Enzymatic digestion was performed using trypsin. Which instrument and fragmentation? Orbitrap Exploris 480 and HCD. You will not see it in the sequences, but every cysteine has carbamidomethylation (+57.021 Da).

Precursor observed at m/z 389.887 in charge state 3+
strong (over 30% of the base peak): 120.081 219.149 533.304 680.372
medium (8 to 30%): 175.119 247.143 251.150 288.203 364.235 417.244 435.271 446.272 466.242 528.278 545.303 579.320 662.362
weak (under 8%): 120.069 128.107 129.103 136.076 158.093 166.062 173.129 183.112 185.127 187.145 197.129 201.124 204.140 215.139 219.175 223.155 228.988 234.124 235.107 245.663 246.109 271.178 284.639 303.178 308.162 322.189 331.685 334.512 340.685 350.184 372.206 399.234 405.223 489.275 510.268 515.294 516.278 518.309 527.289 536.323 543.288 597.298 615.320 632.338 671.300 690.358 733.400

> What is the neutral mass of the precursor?
1166.639 Da; that is (m/z − 1.00728) times 3.

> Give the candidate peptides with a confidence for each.
* LHIATSQEIR | high, 99%

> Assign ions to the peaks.
y1-NH3	158.093
y1	175.119
a2	223.155
b2	251.150
y2-NH3	271.178
y2	288.203
b6-H2O++	303.178
y5-NH3++	308.162
int. HIA	322.189
b3	364.235
y3-H2O	399.234
y3	417.244
b4	435.271
b5-H2O	518.309
y4-H2O	527.289
y4-NH3	528.278
b5	536.323
y4	545.303
y5	632.338
b7-H2O	733.400

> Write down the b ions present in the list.
b2, b3, b4 and b5.

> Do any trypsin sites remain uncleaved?
None present.